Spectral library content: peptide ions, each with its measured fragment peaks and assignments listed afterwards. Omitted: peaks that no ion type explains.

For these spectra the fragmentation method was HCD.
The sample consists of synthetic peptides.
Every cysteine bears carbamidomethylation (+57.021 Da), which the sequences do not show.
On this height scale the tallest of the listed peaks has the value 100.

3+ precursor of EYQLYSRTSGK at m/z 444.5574
[129.102 100] "y1-18",
[130.087 7] "y1-17",
[136.076 28] "immonium Y",
[147.113 9] "y1",
[186.124 5] "y2-18",
[204.134 34] "y2",
[265.118 9] "a2",
[275.103 8] "b2-18",
[318.177 10] "y6^2",
[399.709 25] "y7^2",
[403.161 11] "b3-18",
[456.251 15] "y8^2",
[511.275 8] "y9-18^2",
[511.768 28] "y9-17^2",
[635.348 13] "y6",
[798.411 12] "y7"
Confidence: 99%

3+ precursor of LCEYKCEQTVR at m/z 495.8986
[133.043 2] "immonium C(cam)",
[175.118 4] "y1",
[246.127 7] "a2",
[262.084 2] "internal CE-28",
[274.122 16] "b2",
[274.186 2] "y2",
[290.080 5] "internal CE",
[292.164 3] "internal YK",
[375.235 7] "y3",
[396.687 2] "y6^2",
[403.162 2] "b3",
[453.141 2] "internal CEY",
[458.204 11] "y10^3",
[460.735 12] "y7^2",
[489.896 3] "precursor-18^3",
[490.223 4] "precursor-17^3",
[503.294 7] "y4",
[542.266 24] "y8^2",
[597.782 41] "y9-18^2",
[606.787 49] "y9^2",
[632.336 6] "y5",
[677.795 5] "y10-18^2",
[678.292 12] "y10-17^2",
[686.802 100] "y10^2",
[792.366 18] "y6",
[920.456 5] "y7",
[1083.523 2] "y8"
Confidence: 99%

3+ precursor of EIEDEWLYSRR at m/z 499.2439
[159.092 2] "immonium W",
[175.119 2] "y1",
[209.630 1] "y3^2",
[215.139 14] "a2",
[225.123 9] "b2-18",
[227.066 2] "internal ED-18",
[243.134 2] "b2",
[245.077 3] "internal ED",
[291.161 8] "y4^2",
[347.703 10] "y5^2",
[354.166 2] "b3-18",
[440.743 21] "y6^2",
[469.193 2] "b4-18",
[496.258 6] "y7-18^2",
[505.264 23] "y7^2",
[553.772 2] "y8-18^2",
[562.778 61] "y8^2",
[564.290 2] "y4-17",
[618.294 41] "y9-18^2",
[627.299 100] "y9^2",
[677.371 1] "y5-17",
[683.841 3] "y10^2"
Confidence: 99%

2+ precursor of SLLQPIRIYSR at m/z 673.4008
[112.087 7] "immonium R-17",
[173.129 58] "a2",
[175.119 34] "y1",
[201.123 71] "b2",
[242.150 21] "internal LQ",
[262.151 5] "y2",
[314.207 22] "b3",
[425.214 6] "y3",
[444.259 14] "y7-17^2",
[452.772 16] "y7^2",
[516.799 7] "y8^2",
[538.299 11] "y4",
[573.344 12] "y9^2",
[664.396 21] "precursor-18^2",
[677.373 12] "y5-17",
[790.458 6] "y6-17",
[808.502 5] "b7",
[887.510 100] "y7-17",
[904.538 13] "y7",
[1015.570 22] "y8-17",
[1128.654 13] "y9-17",
[1143.688 10] "a10",
[1171.688 7] "b10"
Confidence: 99%